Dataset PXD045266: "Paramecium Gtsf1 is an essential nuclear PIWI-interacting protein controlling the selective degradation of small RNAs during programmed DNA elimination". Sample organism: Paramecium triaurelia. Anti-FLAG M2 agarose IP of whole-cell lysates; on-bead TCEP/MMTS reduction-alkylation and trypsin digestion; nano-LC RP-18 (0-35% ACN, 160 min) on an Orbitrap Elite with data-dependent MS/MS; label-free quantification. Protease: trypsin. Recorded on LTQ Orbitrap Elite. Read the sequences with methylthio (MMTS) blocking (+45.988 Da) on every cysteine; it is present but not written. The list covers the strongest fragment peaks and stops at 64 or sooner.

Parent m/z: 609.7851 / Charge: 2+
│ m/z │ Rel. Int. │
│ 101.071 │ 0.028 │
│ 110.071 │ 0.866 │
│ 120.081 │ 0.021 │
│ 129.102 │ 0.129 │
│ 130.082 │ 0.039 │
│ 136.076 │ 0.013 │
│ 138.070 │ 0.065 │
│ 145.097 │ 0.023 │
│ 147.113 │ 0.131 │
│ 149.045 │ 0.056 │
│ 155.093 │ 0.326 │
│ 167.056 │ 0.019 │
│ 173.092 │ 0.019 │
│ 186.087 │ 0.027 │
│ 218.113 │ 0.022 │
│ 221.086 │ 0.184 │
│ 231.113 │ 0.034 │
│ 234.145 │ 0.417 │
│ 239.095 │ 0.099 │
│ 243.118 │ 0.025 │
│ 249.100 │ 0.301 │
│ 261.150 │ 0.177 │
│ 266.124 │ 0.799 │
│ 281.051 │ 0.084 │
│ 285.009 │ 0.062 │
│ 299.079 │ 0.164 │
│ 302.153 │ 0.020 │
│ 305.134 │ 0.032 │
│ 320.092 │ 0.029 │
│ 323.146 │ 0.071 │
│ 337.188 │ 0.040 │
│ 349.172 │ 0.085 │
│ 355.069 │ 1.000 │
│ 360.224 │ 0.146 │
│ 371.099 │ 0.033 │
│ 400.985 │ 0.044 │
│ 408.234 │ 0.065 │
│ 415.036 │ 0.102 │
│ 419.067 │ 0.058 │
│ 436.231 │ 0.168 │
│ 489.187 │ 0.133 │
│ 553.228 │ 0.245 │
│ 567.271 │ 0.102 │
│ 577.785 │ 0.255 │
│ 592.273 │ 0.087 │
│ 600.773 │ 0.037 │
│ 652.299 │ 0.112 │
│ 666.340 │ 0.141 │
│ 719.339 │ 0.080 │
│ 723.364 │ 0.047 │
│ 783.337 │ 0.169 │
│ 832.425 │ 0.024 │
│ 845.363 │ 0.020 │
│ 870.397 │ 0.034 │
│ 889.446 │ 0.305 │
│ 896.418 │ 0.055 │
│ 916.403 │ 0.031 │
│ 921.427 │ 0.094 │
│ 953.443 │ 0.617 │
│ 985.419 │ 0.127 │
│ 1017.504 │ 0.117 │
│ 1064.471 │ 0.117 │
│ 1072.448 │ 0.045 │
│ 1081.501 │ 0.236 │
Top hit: HQGIMVGM(ox)DSK - 0.99
Modifications: oxidation on M8 | Monoisotopic mass: 1217.5533 Da | Precursor error: +1.9 ppm | Share of listed intensity explained: 66% | Backbone bonds with an ion: 10 of 10 | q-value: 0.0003 | Neutral mass: 1217.556 Da
Ions assigned:
147.113  y1
234.145  y2
349.172  y3
553.228  y5
652.299  y6
783.337  y7
896.418  y8
953.443  y9
1081.501  y10
266.124  b2
323.146  b3
436.231  b4
567.271  b5
666.340  b6
723.364  b7
870.397  b8
985.419  b9
1072.448  b10
129.102  y1-H2O
719.339  y7-CH4SO
832.425  y8-CH4SO
889.446  y9-CH4SO
1017.504  y10-CH4SO
1064.471  y10-NH3
249.100  b2-NH3
305.134  b3-H2O
921.427  b9-CH4SO
408.234  a4
577.785  prec-CH4SO++
600.773  prec-H2O++
186.087  internal QG
302.153  internal GIM
320.092  internal GM(ox)D
101.071  immonium Q
110.071  immonium H